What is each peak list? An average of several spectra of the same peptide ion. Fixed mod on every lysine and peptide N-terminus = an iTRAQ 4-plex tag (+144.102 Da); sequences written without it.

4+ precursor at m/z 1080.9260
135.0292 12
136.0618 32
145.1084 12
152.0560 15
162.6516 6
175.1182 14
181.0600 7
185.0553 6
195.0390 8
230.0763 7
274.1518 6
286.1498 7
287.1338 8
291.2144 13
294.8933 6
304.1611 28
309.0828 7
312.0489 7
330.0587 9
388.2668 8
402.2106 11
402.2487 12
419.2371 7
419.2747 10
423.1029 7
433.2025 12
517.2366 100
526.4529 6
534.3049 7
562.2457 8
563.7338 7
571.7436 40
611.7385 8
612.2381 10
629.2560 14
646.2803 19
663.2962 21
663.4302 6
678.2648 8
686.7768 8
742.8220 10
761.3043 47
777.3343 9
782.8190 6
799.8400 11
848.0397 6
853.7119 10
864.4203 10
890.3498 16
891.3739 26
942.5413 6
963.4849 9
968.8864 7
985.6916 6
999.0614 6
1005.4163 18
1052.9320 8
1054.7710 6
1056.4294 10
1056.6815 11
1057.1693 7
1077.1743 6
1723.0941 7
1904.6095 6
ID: EQDEDEGDNDEEDKNS[+79.9663]NNNYNLNDHNNNTEEER
Confidence in the match: 0.90
Next best: EQDEDEGDNDEEDKNSNNNY[+79.9663]NLNDHNNNTEEER (0.10)
The fragments leave the site open.
Modifications: phosphorylation on S16 | Chemical formula: C159[13C]6H247N52[15N]2O81P | Bonds covered: 19 of 32 | Residues whose order the peaks leave open: G7-K14, N15-Y20, L22-N23
Annotation, taking the likeliest candidate:
175.1182,y1
304.1611,y2
433.2025,y3
562.2457,y4
663.2962,y5
777.3343,y6
891.3739,y7
1005.4163,y8
571.7436,y9 2+
629.2560,y10 2+
742.8220,y12 2+
799.8400,y13 2+
274.1518,b1
402.2106,b2
517.2366,b3
646.2803,b4
761.3043,b5
890.3498,b6
968.8864,b14 2+
286.1498,y2-H2O
287.1338,y2-NH3
1056.4294,p-H3PO4 4+
230.0763,internal DN
145.1084,tag ion
1056.6815,p-H3PO4 4+ isotope

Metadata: The sample is from Plasmodium falciparum. Fragmentation by HCD.